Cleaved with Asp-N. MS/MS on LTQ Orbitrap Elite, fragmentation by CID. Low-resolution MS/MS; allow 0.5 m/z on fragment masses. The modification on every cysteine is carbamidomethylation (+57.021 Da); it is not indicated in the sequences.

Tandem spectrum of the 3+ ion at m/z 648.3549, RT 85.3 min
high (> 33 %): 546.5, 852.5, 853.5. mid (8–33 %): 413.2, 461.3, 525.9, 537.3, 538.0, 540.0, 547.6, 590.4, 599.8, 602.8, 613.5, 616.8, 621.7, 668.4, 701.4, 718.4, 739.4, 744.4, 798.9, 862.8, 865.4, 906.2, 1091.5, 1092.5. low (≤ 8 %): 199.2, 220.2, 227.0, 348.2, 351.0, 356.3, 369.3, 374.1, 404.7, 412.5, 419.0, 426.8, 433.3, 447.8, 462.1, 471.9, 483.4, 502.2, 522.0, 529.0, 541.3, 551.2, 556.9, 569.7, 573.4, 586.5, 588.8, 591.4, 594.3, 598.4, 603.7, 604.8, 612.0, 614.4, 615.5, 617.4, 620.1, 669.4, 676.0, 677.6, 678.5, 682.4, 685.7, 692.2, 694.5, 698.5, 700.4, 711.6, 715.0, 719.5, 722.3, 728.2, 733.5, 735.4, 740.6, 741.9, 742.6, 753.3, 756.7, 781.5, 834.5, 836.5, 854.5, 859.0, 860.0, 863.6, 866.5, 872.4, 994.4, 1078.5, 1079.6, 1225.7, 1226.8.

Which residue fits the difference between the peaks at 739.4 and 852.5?
Subtraction gives 113.1, which matches the residue mass of leucine or isoleucine (L/I) (113.1).

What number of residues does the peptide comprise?
It contains 17 residues.

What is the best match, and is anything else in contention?
PETKLVALPEFQELKSN
Estimated probability: 0.99

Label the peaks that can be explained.
y9^2 = 546.5; b8 = 852.5; b8 13C = 853.5; b15^2 = 862.8; y5 = 590.4; y7 = 865.4; y9 = 1091.5; y4 = 461.3; b10^2 = 540.0; y10^2 = 602.8; b7 = 739.4; y6 = 718.4; b6 = 668.4; y6-NH3 = 701.4; b16^2 = 906.2; y9-H2O^2 = 537.3; b11^2 = 613.5; y9 13C = 1092.5; y13^2 = 744.4; y7 13C = 866.5; y3 = 348.2; b13^2 = 741.9; b8^2 = 426.8; y5 13C = 591.4; b2 = 227.0; y6 13C = 719.5; y15^2 = 859.0; y6-H2O = 700.4; y8 = 994.4; y2 = 220.2; b6 13C = 669.4; y4 13C = 462.1; b11 = 1225.7

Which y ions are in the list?
y2, y3, y4, y5, y6, y7, y8, y9, y10, y13 and y15.

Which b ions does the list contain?
b2, b6, b7, b8, b10, b11, b13, b15 and b16.

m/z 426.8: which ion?
The peak at m/z 426.8 is the ion b8^2, which here means the first 8 residues (PETKLVAL), charge 2+.

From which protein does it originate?
Uncharacterized protein C26H8.11c (SPBC26H8.11c, O74793), residues 2 to 18.